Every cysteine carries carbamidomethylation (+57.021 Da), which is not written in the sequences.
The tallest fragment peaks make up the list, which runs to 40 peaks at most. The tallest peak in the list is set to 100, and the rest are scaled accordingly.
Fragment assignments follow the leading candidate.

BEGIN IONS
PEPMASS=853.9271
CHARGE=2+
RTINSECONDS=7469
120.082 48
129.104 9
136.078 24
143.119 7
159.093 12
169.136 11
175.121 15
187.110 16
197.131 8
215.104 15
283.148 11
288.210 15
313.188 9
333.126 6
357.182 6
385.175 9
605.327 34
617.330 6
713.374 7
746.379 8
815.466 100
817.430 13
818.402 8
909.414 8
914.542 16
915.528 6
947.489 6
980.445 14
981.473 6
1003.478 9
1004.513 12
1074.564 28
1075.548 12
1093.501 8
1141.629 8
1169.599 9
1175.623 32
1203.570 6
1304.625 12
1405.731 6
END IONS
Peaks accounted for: y1 175.121; y4 605.327; y6 815.466; y7 914.542; y8 1074.564; y9 1175.623; b2 215.104; b4-H2O 385.175; a2 187.110; VP-CO internal 169.136; VP internal 197.131; imm F 120.082; imm W 159.093
Putative peptide: DVSTETCVPLPWFR
Posterior probability: 0.99
Monoisotopic mass: 1705.8134 Da
Share of listed intensity explained: 58%
Protein's organism: Homo sapiens
Neutral mass: 1705.840 Da

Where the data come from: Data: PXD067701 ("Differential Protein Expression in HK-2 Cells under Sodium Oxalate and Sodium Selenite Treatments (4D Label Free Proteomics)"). The sample was sourced from Homo sapiens. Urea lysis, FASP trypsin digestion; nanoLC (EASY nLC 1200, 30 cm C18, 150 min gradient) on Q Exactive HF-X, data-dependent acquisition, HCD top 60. The sample: strain: HK-2; material: cells. The proteins underwent trypsin digestion. The fragments were produced by HCD.